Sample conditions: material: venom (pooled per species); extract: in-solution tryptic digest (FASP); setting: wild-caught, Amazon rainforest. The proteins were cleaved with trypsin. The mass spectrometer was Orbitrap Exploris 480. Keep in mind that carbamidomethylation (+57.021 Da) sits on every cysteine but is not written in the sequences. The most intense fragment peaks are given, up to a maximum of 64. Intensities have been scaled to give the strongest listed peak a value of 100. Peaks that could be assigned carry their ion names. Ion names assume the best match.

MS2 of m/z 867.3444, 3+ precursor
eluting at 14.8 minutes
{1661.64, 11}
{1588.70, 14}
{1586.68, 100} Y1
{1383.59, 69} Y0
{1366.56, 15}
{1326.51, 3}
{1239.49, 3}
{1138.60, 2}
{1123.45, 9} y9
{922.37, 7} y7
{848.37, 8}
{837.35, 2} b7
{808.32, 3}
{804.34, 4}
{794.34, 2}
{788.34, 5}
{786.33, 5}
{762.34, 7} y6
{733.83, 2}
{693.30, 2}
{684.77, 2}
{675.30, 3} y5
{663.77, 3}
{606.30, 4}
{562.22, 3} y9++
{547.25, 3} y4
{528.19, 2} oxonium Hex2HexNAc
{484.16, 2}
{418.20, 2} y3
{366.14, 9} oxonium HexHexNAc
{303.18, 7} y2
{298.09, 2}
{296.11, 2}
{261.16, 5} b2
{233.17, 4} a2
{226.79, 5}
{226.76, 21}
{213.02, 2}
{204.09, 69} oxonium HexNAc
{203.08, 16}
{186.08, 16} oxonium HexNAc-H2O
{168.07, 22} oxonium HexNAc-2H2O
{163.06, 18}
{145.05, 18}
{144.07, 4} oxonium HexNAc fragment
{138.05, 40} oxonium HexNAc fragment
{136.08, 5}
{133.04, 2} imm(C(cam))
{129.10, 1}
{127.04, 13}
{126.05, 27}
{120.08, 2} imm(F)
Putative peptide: LFSN[Glycan:HexNAc2Hex5]CSQEDQR (probable, 90%)
Molecular formula: C101H162N20O57S; Precursor mass error: +0.0 ppm; Matched intensity: 64%; Backbone bonds with an ion: 7 of 10; Measured neutral mass: 2599.011 Da; Order not shown by the fragments: L1-F2, S3-N4, Q10-R11